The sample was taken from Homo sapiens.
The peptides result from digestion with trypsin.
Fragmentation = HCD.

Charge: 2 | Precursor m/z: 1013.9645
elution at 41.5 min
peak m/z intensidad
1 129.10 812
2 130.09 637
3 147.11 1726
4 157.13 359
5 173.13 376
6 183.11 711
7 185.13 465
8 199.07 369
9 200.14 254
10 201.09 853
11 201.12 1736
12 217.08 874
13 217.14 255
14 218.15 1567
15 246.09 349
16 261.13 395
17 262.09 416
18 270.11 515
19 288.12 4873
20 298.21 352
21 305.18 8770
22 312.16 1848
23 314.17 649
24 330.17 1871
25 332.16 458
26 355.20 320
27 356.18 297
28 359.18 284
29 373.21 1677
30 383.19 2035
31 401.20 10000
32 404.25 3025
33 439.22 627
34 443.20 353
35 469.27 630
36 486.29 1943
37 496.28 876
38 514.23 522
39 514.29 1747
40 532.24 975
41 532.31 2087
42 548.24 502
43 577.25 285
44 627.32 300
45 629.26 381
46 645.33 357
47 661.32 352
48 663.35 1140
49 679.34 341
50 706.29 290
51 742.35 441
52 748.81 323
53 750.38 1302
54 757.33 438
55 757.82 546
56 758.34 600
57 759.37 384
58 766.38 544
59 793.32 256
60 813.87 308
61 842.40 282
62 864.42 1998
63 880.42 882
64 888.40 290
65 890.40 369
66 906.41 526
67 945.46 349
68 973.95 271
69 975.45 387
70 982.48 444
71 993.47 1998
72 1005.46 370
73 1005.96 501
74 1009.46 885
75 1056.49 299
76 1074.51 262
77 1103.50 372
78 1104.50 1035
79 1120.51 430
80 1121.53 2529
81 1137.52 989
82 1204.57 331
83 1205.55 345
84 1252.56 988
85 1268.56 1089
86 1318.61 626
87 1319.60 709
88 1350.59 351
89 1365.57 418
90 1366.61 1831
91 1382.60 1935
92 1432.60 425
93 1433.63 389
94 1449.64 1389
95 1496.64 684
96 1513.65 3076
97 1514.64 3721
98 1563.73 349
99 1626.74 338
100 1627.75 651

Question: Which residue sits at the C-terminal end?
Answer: K, lysine.

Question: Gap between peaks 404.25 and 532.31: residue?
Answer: The spacing comes out at 128.06. That corresponds to glutamine (Q), residue mass 128.06.

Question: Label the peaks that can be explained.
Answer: 147.11 [y1 +K]; 218.15 [y2 +A]; 305.18 [y3 +S]; 404.25 [y4 +V]; 532.31 [y5 +Q]; 663.35 [y6 +M]; 750.38 [y7 +S]; 864.42 [y8 +N]; 993.47 [y9 +E]; 1121.53 [y10 +Q]; 1268.56 [y11 +M[+15.9949]]; 1382.60 [y12 +N]; 1513.65 [y13 +M]; 757.33 [y13++]; 813.87 [y14++ +I]; 201.12 [b2 +IS]; 330.17 [b3 +E]; 401.20 [b4 +A]; 645.33 [b6 +IM]; 759.37 [b7 +N]; 906.41 [b8 +M[+15.9949]]; 129.10 [y1-H2O]; 130.09 [y1-NH3]; 200.14 [y2-H2O]; 975.45 [y9-H2O]; 1104.50 [y10-NH3]; 1204.57 [y11-CH4SO]; 1318.61 [y12-CH4SO]; 1365.57 [y12-NH3]; 1449.64 [y13-CH4SO]; 748.81 [y13-NH3++]; 183.11 [b2-H2O]; 312.16 [b3-H2O]; 383.19 [b4-H2O]; 496.28 [b5-H2O]; 627.32 [b6-H2O]; 842.40 [b8-CH4SO]; 888.40 [b8-H2O]; 173.13 [a2]; 373.21 [a4]; 1005.46 [p-NH3++]; 157.13 [AI-CO internal]; 185.13 [AI internal]; 199.07 [SE-H2O internal]; 201.09 [EA internal]; 217.08 [SE internal]; 246.09 [MN internal]; 262.09 [NM[+15.9949] internal]; 270.11 [SEA-H2O internal]; 288.12 [SEA internal]; 314.17 [EAI internal]; 359.18 [IMN internal]; 1005.96 [p-NH3++ M+1]; 1514.64 [y13 M+1]

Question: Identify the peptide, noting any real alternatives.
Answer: ISEAIMNM[+15.9949]QENSMQVSAK
P(correct): 0.95
Not ruled out: none close

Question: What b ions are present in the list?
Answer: b2, b3, b4, b6, b7 and b8.

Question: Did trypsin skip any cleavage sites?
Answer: None.

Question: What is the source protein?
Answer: Glypican-6 (GPC6, Q9Y625), residues 319 to 336.

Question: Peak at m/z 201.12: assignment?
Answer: You are looking at b2 at m/z 201.12, which corresponds to the first 2 residues (IS), charge 1+.